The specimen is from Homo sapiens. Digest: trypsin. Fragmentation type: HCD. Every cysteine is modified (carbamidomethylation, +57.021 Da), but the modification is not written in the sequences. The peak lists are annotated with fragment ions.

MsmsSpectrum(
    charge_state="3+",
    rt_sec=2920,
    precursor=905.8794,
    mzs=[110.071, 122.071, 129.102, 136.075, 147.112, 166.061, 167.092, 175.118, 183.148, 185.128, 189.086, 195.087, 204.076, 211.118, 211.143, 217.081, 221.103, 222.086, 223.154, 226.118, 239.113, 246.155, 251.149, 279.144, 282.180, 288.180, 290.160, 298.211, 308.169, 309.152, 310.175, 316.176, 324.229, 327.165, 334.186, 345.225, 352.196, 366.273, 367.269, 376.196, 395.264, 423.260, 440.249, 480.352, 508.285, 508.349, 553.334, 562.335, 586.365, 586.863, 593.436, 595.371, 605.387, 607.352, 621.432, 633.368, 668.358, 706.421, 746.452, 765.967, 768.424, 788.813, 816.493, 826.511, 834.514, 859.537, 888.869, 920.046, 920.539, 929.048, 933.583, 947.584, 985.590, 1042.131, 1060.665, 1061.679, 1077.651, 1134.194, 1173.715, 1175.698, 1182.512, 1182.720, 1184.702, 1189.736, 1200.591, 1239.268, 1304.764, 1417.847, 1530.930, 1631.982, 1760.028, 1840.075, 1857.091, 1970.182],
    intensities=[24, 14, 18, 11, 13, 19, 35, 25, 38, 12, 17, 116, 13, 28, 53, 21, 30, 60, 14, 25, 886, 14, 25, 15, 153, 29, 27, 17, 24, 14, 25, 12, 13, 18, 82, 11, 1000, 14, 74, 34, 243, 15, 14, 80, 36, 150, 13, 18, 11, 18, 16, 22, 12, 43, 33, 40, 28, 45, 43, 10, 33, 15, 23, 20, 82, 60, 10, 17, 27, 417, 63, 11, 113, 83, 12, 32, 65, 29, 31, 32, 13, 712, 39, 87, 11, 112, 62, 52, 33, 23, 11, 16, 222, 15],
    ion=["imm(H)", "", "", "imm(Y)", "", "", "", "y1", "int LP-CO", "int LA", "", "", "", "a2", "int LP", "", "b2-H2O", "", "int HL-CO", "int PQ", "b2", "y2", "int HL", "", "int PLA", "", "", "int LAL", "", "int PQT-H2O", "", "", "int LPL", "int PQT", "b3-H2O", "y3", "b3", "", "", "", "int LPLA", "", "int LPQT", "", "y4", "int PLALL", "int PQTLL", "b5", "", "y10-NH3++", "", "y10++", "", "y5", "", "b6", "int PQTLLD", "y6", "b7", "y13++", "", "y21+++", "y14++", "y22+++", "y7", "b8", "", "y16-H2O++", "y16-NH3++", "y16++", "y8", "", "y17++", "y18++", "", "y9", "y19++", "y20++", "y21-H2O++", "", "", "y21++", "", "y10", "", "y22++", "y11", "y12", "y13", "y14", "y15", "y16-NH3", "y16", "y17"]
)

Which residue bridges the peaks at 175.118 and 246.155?
gap=71.037; residue=alanine (A); residue mass=71.037

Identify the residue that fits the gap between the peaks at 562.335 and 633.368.
The gap comes to 71.033. The residue that fits is alanine (A), residue mass 71.037.

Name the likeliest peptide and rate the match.
1. THLPLALLPQTLLDQKVKVVYVAR (99%)